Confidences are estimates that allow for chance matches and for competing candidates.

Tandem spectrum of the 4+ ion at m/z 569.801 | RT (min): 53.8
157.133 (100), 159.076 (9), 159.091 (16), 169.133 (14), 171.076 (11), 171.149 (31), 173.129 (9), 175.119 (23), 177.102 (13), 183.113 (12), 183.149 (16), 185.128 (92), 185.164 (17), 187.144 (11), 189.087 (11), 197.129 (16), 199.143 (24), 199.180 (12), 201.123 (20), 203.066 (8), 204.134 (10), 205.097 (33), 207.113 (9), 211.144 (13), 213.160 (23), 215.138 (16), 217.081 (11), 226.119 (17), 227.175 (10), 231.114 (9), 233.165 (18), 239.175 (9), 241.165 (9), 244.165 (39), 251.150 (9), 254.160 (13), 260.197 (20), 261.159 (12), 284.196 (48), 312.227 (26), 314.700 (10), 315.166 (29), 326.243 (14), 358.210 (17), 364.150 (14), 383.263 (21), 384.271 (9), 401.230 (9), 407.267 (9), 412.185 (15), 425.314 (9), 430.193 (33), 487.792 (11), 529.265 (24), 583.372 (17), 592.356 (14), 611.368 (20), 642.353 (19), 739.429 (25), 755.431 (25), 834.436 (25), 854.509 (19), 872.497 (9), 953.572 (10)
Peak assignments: y2 (260.197); y3 (407.267); y3++ (204.134); y7 (872.497); b3 (401.230); b5 (611.368); b6 (739.429); a5 (583.372)
Ranking:
1) FPRPLQFSTSDQSHLQFLK: high
Mods: none
Formula: C105H158N28O29
Explained intensity: 10%
Bonds covered: 6 of 18
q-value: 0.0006
Observed mass: 2275.175 Da

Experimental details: Proteins were cut into peptides with trypsin. The data were collected using HCD fragmentation.